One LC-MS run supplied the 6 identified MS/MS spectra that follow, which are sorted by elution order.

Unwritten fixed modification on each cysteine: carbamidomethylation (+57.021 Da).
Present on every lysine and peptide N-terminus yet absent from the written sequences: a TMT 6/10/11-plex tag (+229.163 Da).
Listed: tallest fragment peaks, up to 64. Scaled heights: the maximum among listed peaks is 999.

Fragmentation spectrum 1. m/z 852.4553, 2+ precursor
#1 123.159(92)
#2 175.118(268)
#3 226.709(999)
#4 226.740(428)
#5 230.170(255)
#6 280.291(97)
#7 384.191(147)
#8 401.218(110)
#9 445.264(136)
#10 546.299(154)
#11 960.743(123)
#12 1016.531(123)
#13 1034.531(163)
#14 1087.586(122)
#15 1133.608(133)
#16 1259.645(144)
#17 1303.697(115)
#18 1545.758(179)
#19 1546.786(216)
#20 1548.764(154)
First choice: SQTAATSSAVVAPER [near certain, 99%]
Molecular formula: C68[13C]4H123N20[15N]O26
Peak identities:
#1 123.159(92) = unassigned
#2 175.118(268) = y1
#3 226.709(999) = unassigned
#4 226.740(428) = unassigned
#5 230.170(255) = tag ion
#6 280.291(97) = unassigned
#7 384.191(147) = y3-NH3
#8 401.218(110) = y3
#9 445.264(136) = b2
#10 546.299(154) = b3
#11 960.743(123) = unassigned
#12 1016.531(123) = y10
#13 1034.531(163) = b9
#14 1087.586(122) = y11
#15 1133.608(133) = b10
#16 1259.645(144) = y13
#17 1303.697(115) = b12
#18 1545.758(179) = unassigned
#19 1546.786(216) = unassigned
#20 1548.764(154) = unassigned

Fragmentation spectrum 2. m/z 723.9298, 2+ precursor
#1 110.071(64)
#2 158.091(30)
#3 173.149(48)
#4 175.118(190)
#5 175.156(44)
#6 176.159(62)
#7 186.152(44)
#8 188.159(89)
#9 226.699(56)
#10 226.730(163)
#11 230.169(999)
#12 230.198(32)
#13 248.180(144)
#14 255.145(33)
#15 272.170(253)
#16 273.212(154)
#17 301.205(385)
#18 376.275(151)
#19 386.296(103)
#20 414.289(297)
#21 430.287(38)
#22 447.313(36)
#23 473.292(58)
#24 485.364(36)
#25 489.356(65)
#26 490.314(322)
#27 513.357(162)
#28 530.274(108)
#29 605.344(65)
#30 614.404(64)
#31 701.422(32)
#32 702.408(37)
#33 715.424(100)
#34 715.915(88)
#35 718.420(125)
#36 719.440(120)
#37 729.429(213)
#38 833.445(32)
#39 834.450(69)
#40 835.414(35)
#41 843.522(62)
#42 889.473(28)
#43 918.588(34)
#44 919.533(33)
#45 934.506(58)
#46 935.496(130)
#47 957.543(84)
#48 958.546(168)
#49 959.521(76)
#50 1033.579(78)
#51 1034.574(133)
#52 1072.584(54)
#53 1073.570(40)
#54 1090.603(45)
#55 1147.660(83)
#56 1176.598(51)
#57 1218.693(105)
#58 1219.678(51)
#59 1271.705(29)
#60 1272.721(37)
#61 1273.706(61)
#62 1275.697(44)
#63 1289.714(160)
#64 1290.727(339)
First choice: AIVTDLN[Deamidated]NK [near certain, 99%]
Molecular formula: C58[13C]8H113N13[15N]2O20
Peak identities:
#1 110.071(64) = unassigned
#2 158.091(30) = unassigned
#3 173.149(48) = unassigned
#4 175.118(190) = unassigned
#5 175.156(44) = unassigned
#6 176.159(62) = unassigned
#7 186.152(44) = unassigned
#8 188.159(89) = unassigned
#9 226.699(56) = unassigned
#10 226.730(163) = unassigned
#11 230.169(999) = tag ion
#12 230.198(32) = unassigned
#13 248.180(144) = unassigned
#14 255.145(33) = unassigned
#15 272.170(253) = unassigned
#16 273.212(154) = a1
#17 301.205(385) = b1
#18 376.275(151) = y1
#19 386.296(103) = a2
#20 414.289(297) = b2
#21 430.287(38) = unassigned
#22 447.313(36) = unassigned
#23 473.292(58) = y2-NH3
#24 485.364(36) = a3
#25 489.356(65) = unassigned
#26 490.314(322) = y2
#27 513.357(162) = b3
#28 530.274(108) = unassigned
#29 605.344(65) = y3
#30 614.404(64) = b4
#31 701.422(32) = unassigned
#32 702.408(37) = unassigned
#33 715.424(100) = precursor-NH3++
#34 715.915(88) = precursor-NH3++ isotope
#35 718.420(125) = y4
#36 719.440(120) = unassigned
#37 729.429(213) = b5
#38 833.445(32) = y5
#39 834.450(69) = unassigned
#40 835.414(35) = unassigned
#41 843.522(62) = unassigned
#42 889.473(28) = unassigned
#43 918.588(34) = unassigned
#44 919.533(33) = unassigned
#45 934.506(58) = y6
#46 935.496(130) = unassigned
#47 957.543(84) = b7
#48 958.546(168) = unassigned
#49 959.521(76) = unassigned
#50 1033.579(78) = y7
#51 1034.574(133) = unassigned
#52 1072.584(54) = unassigned
#53 1073.570(40) = unassigned
#54 1090.603(45) = unassigned
#55 1147.660(83) = unassigned
#56 1176.598(51) = unassigned
#57 1218.693(105) = unassigned
#58 1219.678(51) = unassigned
#59 1271.705(29) = unassigned
#60 1272.721(37) = unassigned
#61 1273.706(61) = unassigned
#62 1275.697(44) = unassigned
#63 1289.714(160) = unassigned
#64 1290.727(339) = unassigned

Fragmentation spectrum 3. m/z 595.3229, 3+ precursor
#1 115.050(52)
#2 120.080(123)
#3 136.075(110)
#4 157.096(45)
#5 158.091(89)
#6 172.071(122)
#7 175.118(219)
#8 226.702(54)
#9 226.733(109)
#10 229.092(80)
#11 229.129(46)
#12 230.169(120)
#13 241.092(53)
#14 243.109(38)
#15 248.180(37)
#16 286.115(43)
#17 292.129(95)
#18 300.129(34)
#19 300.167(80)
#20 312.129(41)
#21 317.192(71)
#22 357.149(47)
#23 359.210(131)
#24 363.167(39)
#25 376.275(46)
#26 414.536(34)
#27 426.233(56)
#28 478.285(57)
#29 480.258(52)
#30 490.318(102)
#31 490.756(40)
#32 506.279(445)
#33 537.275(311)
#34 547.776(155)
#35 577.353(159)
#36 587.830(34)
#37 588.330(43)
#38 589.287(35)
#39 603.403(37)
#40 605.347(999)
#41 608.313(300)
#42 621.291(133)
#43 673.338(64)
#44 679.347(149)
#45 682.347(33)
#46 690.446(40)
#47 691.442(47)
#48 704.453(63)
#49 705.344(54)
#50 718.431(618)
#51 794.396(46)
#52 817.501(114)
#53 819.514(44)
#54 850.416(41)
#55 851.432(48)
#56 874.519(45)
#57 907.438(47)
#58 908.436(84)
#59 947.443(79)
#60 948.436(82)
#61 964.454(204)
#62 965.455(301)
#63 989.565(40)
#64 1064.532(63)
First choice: EFVIVGGGNAAGYAAR isolated at M+3 [near certain, 99%]
Molecular formula: C77[13C]4H126N21[15N]O23
Peak identities:
#1 115.050(52) = int. GG
#2 120.080(123) = immonium F
#3 136.075(110) = immonium Y
#4 157.096(45) = int. VG
#5 158.091(89) = y1-NH3
#6 172.071(122) = int. GN
#7 175.118(219) = y1
#8 226.702(54) = unassigned
#9 226.733(109) = unassigned
#10 229.092(80) = int. GGN
#11 229.129(46) = y2-NH3
#12 230.169(120) = tag ion
#13 241.092(53) = unassigned
#14 243.109(38) = int. GNA
#15 248.180(37) = unassigned
#16 286.115(43) = int. GGGN
#17 292.129(95) = int. AGY
#18 300.129(34) = int. GGNA
#19 300.167(80) = y3-NH3
#20 312.129(41) = unassigned
#21 317.192(71) = y3
#22 357.149(47) = unassigned
#23 359.210(131) = b1
#24 363.167(39) = int. AAGY
#25 376.275(46) = unassigned
#26 414.536(34) = unassigned
#27 426.233(56) = unassigned
#28 478.285(57) = a2
#29 480.258(52) = y4
#30 490.318(102) = unassigned
#31 490.756(40) = unassigned
#32 506.279(445) = b2
#33 537.275(311) = y5
#34 547.776(155) = unassigned
#35 577.353(159) = a3
#36 587.830(34) = unassigned
#37 588.330(43) = unassigned
#38 589.287(35) = unassigned
#39 603.403(37) = unassigned
#40 605.347(999) = b3
#41 608.313(300) = y6
#42 621.291(133) = unassigned
#43 673.338(64) = unassigned
#44 679.347(149) = y7
#45 682.347(33) = unassigned
#46 690.446(40) = a4
#47 691.442(47) = a4 isotope
#48 704.453(63) = unassigned
#49 705.344(54) = unassigned
#50 718.431(618) = b4
#51 794.396(46) = unassigned
#52 817.501(114) = b5
#53 819.514(44) = unassigned
#54 850.416(41) = y9
#55 851.432(48) = y9 isotope
#56 874.519(45) = b6
#57 907.438(47) = y10
#58 908.436(84) = y10 isotope
#59 947.443(79) = unassigned
#60 948.436(82) = unassigned
#61 964.454(204) = y11
#62 965.455(301) = y11 isotope
#63 989.565(40) = unassigned
#64 1064.532(63) = unassigned

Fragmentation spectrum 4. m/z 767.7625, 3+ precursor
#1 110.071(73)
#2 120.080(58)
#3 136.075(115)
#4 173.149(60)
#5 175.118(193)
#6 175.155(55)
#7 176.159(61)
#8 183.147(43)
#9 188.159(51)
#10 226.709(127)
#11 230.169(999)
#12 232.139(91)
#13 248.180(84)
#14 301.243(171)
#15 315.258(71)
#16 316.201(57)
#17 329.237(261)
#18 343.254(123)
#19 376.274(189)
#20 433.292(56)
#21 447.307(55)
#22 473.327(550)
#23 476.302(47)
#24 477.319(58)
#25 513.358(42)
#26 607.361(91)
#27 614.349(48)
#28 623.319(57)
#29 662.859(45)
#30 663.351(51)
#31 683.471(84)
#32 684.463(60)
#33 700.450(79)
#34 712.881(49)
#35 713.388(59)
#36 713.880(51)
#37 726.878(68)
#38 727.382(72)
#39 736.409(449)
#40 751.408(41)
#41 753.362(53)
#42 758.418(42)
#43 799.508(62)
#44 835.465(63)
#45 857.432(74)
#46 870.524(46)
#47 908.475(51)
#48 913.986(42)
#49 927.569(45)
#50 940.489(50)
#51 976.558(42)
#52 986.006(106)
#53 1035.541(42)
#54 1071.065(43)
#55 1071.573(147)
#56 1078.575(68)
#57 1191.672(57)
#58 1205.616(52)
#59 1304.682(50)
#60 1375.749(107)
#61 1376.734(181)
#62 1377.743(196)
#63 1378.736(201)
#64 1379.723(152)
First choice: VFTSSTSLRDEYPIPK isolated at M+3 [very likely, 90%]
Molecular formula: C99[13C]8H170N22[15N]2O31
Peak identities:
#1 110.071(73) = unassigned
#2 120.080(58) = immonium F
#3 136.075(115) = immonium Y
#4 173.149(60) = unassigned
#5 175.118(193) = unassigned
#6 175.155(55) = unassigned
#7 176.159(61) = unassigned
#8 183.147(43) = unassigned
#9 188.159(51) = unassigned
#10 226.709(127) = unassigned
#11 230.169(999) = tag ion
#12 232.139(91) = unassigned
#13 248.180(84) = unassigned
#14 301.243(171) = a1
#15 315.258(71) = unassigned
#16 316.201(57) = unassigned
#17 329.237(261) = b1
#18 343.254(123) = unassigned
#19 376.274(189) = y1
#20 433.292(56) = unassigned
#21 447.307(55) = unassigned
#22 473.327(550) = y2
#23 476.302(47) = b2
#24 477.319(58) = unassigned
#25 513.358(42) = unassigned
#26 607.361(91) = unassigned
#27 614.349(48) = unassigned
#28 623.319(57) = unassigned
#29 662.859(45) = unassigned
#30 663.351(51) = unassigned
#31 683.471(84) = unassigned
#32 684.463(60) = unassigned
#33 700.450(79) = unassigned
#34 712.881(49) = unassigned
#35 713.388(59) = unassigned
#36 713.880(51) = unassigned
#37 726.878(68) = b11++
#38 727.382(72) = b11++ isotope
#39 736.409(449) = unassigned
#40 751.408(41) = unassigned
#41 753.362(53) = unassigned
#42 758.418(42) = unassigned
#43 799.508(62) = unassigned
#44 835.465(63) = unassigned
#45 857.432(74) = unassigned
#46 870.524(46) = unassigned
#47 908.475(51) = unassigned
#48 913.986(42) = unassigned
#49 927.569(45) = unassigned
#50 940.489(50) = unassigned
#51 976.558(42) = unassigned
#52 986.006(106) = unassigned
#53 1035.541(42) = unassigned
#54 1071.065(43) = unassigned
#55 1071.573(147) = unassigned
#56 1078.575(68) = unassigned
#57 1191.672(57) = unassigned
#58 1205.616(52) = unassigned
#59 1304.682(50) = unassigned
#60 1375.749(107) = unassigned
#61 1376.734(181) = unassigned
#62 1377.743(196) = unassigned
#63 1378.736(201) = unassigned
#64 1379.723(152) = unassigned

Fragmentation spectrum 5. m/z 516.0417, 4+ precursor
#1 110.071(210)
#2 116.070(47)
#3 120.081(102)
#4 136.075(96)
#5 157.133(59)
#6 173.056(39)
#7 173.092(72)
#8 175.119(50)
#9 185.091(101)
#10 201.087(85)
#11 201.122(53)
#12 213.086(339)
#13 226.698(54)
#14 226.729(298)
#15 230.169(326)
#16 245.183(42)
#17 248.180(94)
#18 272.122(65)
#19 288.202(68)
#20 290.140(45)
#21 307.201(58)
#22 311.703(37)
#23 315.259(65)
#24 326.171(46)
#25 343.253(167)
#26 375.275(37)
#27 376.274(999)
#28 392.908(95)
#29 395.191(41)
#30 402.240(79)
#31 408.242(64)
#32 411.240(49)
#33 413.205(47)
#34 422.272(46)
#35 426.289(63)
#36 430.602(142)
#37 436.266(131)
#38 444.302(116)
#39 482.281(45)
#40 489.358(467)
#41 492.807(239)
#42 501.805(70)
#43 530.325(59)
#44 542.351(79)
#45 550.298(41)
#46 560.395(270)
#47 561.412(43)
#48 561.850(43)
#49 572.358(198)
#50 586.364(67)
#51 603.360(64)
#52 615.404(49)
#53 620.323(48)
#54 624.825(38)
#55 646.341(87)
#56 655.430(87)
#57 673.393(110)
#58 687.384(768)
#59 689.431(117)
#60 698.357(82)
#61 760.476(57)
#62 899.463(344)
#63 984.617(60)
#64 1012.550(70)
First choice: ITAGDPDLSTTAEALK [near certain, 99%]
Molecular formula: C84[13C]8H155N19[15N]2O31
Peak identities:
#1 110.071(210) = unassigned
#2 116.070(47) = unassigned
#3 120.081(102) = unassigned
#4 136.075(96) = unassigned
#5 157.133(59) = unassigned
#6 173.056(39) = int. GD
#7 173.092(72) = int. TA
#8 175.119(50) = unassigned
#9 185.091(101) = int. DP-CO
#10 201.087(85) = int. AE
#11 201.122(53) = int. LS
#12 213.086(339) = int. DP
#13 226.698(54) = unassigned
#14 226.729(298) = unassigned
#15 230.169(326) = tag ion
#16 245.183(42) = y2++
#17 248.180(94) = unassigned
#18 272.122(65) = int. AEA
#19 288.202(68) = unassigned
#20 290.140(45) = unassigned
#21 307.201(58) = unassigned
#22 311.703(37) = unassigned
#23 315.259(65) = a1
#24 326.171(46) = int. PDL
#25 343.253(167) = b1
#26 375.275(37) = unassigned
#27 376.274(999) = y1
#28 392.908(95) = unassigned
#29 395.191(41) = unassigned
#30 402.240(79) = unassigned
#31 408.242(64) = unassigned
#32 411.240(49) = unassigned
#33 413.205(47) = int. PDLS
#34 422.272(46) = unassigned
#35 426.289(63) = b2-H2O
#36 430.602(142) = unassigned
#37 436.266(131) = unassigned
#38 444.302(116) = b2
#39 482.281(45) = unassigned
#40 489.358(467) = y2
#41 492.807(239) = unassigned
#42 501.805(70) = unassigned
#43 530.325(59) = unassigned
#44 542.351(79) = unassigned
#45 550.298(41) = unassigned
#46 560.395(270) = y3
#47 561.412(43) = unassigned
#48 561.850(43) = unassigned
#49 572.358(198) = b4
#50 586.364(67) = unassigned
#51 603.360(64) = unassigned
#52 615.404(49) = unassigned
#53 620.323(48) = unassigned
#54 624.825(38) = unassigned
#55 646.341(87) = unassigned
#56 655.430(87) = unassigned
#57 673.393(110) = unassigned
#58 687.384(768) = b5
#59 689.431(117) = y4
#60 698.357(82) = unassigned
#61 760.476(57) = y5
#62 899.463(344) = b7
#63 984.617(60) = unassigned
#64 1012.550(70) = b8

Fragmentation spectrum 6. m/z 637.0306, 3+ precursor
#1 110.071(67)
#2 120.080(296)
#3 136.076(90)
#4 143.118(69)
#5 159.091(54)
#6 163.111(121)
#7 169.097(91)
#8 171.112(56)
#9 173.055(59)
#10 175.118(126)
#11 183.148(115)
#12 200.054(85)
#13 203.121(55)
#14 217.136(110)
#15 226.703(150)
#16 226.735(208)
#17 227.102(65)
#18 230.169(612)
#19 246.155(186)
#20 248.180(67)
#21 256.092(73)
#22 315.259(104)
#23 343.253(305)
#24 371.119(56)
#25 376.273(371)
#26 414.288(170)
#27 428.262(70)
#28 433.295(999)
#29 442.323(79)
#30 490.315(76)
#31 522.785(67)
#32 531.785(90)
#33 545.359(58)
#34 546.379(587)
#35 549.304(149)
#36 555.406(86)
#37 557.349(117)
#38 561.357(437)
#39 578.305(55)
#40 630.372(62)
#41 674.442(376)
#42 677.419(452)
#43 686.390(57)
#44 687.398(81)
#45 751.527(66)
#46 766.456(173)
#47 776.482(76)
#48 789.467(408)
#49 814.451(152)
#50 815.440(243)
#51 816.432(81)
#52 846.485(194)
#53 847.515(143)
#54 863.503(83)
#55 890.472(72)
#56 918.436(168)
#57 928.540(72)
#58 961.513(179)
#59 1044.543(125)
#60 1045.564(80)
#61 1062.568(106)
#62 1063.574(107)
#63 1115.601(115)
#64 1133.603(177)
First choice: VDLENVYAPMIGK isolated at M+2 [near certain, 99%]
Molecular formula: C81[13C]8H145N17[15N]2O24S
Peak identities:
#1 110.071(67) = unassigned
#2 120.080(296) = unassigned
#3 136.076(90) = immonium Y
#4 143.118(69) = unassigned
#5 159.091(54) = unassigned
#6 163.111(121) = unassigned
#7 169.097(91) = unassigned
#8 171.112(56) = unassigned
#9 173.055(59) = unassigned
#10 175.118(126) = unassigned
#11 183.148(115) = unassigned
#12 200.054(85) = unassigned
#13 203.121(55) = unassigned
#14 217.136(110) = unassigned
#15 226.703(150) = unassigned
#16 226.735(208) = unassigned
#17 227.102(65) = unassigned
#18 230.169(612) = tag ion
#19 246.155(186) = unassigned
#20 248.180(67) = unassigned
#21 256.092(73) = unassigned
#22 315.259(104) = unassigned
#23 343.253(305) = unassigned
#24 371.119(56) = unassigned
#25 376.273(371) = y1
#26 414.288(170) = unassigned
#27 428.262(70) = unassigned
#28 433.295(999) = y2
#29 442.323(79) = unassigned
#30 490.315(76) = unassigned
#31 522.785(67) = unassigned
#32 531.785(90) = unassigned
#33 545.359(58) = unassigned
#34 546.379(587) = y3
#35 549.304(149) = unassigned
#36 555.406(86) = unassigned
#37 557.349(117) = b3
#38 561.357(437) = unassigned
#39 578.305(55) = unassigned
#40 630.372(62) = unassigned
#41 674.442(376) = unassigned
#42 677.419(452) = y4
#43 686.390(57) = b4
#44 687.398(81) = b4 isotope
#45 751.527(66) = unassigned
#46 766.456(173) = unassigned
#47 776.482(76) = unassigned
#48 789.467(408) = unassigned
#49 814.451(152) = unassigned
#50 815.440(243) = unassigned
#51 816.432(81) = unassigned
#52 846.485(194) = unassigned
#53 847.515(143) = unassigned
#54 863.503(83) = unassigned
#55 890.472(72) = unassigned
#56 918.436(168) = unassigned
#57 928.540(72) = unassigned
#58 961.513(179) = unassigned
#59 1044.543(125) = b7-H2O
#60 1045.564(80) = unassigned
#61 1062.568(106) = b7
#62 1063.574(107) = b7 isotope
#63 1115.601(115) = b8-H2O
#64 1133.603(177) = b8

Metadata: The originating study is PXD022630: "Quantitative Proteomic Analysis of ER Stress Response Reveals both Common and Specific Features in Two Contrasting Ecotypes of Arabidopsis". The analysed material came from Arabidopsis thaliana. The study compares the proteome response to endoplasmic reticulum stress, induced by tunicamycin, in seedlings of two Arabidopsis ecotypes (Col and Ler) differing in stress sensitivity, with a bzip28 bzip60 double mutant in the Col background as a further control. Untreated and treated seedlings were analysed in three biological replicates using TMT isobaric labelling, so each run holds a mix of conditions. Experimental condition: material: whole seedlings. The digesting enzyme was trypsin. Fragmentation: HCD; instrument: Q Exactive.